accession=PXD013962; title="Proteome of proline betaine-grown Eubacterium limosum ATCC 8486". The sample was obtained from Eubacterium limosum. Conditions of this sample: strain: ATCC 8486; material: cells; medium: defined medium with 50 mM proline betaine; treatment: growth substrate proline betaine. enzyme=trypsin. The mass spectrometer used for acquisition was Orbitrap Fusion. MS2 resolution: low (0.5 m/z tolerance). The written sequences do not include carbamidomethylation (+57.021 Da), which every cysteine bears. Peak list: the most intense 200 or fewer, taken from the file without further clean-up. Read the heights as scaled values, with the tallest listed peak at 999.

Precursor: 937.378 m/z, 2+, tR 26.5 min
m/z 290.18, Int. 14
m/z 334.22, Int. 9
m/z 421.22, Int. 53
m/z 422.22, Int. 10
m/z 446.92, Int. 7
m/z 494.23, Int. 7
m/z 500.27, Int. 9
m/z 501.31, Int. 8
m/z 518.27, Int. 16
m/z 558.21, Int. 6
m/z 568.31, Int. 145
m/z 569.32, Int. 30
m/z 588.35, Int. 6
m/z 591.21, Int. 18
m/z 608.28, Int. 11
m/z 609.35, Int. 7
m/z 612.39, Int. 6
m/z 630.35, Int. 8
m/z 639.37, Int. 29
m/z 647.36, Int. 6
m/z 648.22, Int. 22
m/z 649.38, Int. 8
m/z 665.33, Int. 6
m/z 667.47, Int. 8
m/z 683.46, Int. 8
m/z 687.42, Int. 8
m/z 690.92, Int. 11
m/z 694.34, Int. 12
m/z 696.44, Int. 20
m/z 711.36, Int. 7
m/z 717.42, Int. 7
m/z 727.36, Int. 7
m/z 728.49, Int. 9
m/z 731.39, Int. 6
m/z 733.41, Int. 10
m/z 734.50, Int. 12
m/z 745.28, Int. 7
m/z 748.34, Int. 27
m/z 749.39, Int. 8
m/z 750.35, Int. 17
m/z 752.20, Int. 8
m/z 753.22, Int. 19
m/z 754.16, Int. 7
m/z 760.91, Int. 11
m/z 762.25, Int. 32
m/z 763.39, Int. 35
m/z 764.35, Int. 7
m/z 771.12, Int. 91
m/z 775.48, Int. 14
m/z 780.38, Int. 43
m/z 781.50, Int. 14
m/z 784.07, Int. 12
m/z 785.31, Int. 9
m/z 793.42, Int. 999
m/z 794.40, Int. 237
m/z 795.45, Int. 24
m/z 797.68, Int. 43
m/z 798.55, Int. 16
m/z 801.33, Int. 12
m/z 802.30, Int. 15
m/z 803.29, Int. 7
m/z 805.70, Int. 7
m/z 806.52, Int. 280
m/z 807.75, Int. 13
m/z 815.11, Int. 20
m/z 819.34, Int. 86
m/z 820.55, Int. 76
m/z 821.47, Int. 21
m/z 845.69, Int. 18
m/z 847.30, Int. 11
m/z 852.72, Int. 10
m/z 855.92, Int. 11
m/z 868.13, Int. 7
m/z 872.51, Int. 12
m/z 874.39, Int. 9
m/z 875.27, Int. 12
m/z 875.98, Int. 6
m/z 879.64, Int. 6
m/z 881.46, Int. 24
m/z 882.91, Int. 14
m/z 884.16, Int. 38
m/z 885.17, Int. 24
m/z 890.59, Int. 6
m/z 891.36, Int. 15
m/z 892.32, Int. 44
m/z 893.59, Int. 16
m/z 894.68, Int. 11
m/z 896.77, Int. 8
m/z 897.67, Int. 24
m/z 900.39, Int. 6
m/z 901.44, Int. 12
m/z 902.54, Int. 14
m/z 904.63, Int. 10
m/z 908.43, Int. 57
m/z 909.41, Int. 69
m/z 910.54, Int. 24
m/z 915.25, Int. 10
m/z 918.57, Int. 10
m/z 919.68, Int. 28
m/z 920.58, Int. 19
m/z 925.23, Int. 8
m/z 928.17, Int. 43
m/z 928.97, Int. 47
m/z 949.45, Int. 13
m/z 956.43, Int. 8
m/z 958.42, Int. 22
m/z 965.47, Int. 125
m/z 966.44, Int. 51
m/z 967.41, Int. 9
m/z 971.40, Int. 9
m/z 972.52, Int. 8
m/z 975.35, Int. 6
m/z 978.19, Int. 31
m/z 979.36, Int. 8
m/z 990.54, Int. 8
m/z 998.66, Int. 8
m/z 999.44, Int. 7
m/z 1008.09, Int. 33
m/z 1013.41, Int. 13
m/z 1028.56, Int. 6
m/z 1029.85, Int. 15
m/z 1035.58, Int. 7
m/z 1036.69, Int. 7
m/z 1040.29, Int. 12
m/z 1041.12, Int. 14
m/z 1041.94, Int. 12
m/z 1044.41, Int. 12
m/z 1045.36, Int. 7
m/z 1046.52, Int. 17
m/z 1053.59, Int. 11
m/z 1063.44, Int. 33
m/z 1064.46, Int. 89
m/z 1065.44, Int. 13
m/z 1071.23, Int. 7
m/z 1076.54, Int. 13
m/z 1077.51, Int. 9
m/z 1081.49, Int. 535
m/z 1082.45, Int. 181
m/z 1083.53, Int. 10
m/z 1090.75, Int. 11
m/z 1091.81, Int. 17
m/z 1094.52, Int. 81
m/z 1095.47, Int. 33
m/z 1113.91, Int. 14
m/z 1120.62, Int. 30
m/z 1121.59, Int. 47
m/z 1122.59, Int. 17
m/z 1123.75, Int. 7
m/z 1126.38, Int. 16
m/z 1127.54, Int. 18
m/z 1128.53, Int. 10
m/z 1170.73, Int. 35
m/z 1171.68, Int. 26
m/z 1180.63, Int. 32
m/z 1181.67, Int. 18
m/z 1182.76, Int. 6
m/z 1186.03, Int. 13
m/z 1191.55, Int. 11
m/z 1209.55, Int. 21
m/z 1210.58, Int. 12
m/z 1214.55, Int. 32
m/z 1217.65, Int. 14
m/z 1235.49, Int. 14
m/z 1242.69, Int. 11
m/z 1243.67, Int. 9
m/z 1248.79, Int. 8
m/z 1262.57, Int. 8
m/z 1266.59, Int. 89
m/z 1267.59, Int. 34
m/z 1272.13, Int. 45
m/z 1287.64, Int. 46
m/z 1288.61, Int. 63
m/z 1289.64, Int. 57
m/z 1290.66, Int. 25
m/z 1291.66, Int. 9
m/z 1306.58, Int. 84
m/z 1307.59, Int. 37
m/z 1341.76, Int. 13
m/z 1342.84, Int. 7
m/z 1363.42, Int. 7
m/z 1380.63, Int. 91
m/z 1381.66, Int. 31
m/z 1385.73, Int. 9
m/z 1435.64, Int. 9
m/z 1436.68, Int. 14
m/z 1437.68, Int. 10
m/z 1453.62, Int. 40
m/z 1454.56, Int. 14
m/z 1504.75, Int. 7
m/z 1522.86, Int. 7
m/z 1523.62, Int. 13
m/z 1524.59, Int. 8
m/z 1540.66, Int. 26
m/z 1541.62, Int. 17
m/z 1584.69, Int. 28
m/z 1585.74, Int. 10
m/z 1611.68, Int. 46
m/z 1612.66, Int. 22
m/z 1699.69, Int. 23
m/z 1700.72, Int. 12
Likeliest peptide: YVACNGDEGDPGAFMDR, 0.99
Modifications: only the fixed ones | Molecular formula: C77H112N22O29S2 | Explained intensity: 65% | Bonds covered: 14 of 16 | Precursor neutral mass: 1872.741 Da | Residues the ladder does not order: Y1-V2, P11-G12
Interpreted peaks:
  421.22 y3
  422.22 y3 M+1
  568.31 y4
  569.32 y4 M+1
  639.37 y5
  648.22 b6-NH3
  649.38 b6-NH3 M+1
  762.25 b7-H2O
  763.39 b7-NH3
  764.35 b7-NH3 M+1
  771.12 y14++
  780.38 b7
  781.50 b7 M+1
  793.42 y7
  794.40 y7 M+1
  806.52 y15++
  881.46 a8
  892.32 b8-NH3
  908.43 y8
  909.41 b8
  910.54 b8 M+1
  965.47 y9
  966.44 b9
  967.41 b9 M+1
  1063.44 b10-H2O
  1064.46 b10-NH3
  1065.44 b10-NH3 M+1
  1081.49 b10
  1082.45 b10 M+1
  1094.52 y10
  1095.47 y10 M+1
  1209.55 y11
  1210.58 y11 M+1
  1266.59 y12
  1267.59 y12 M+1
  1288.61 b13-H2O
  1306.58 b13
  1307.59 b13 M+1
  1380.63 y13
  1381.66 y13 M+1
  1453.62 b14
  1454.56 b14 M+1
  1540.66 y14
  1541.62 y14 M+1
  1584.69 b15
  1585.74 b15 M+1
  1611.68 y15
  1612.66 y15 M+1
  1699.69 b16
  1700.72 b16 M+1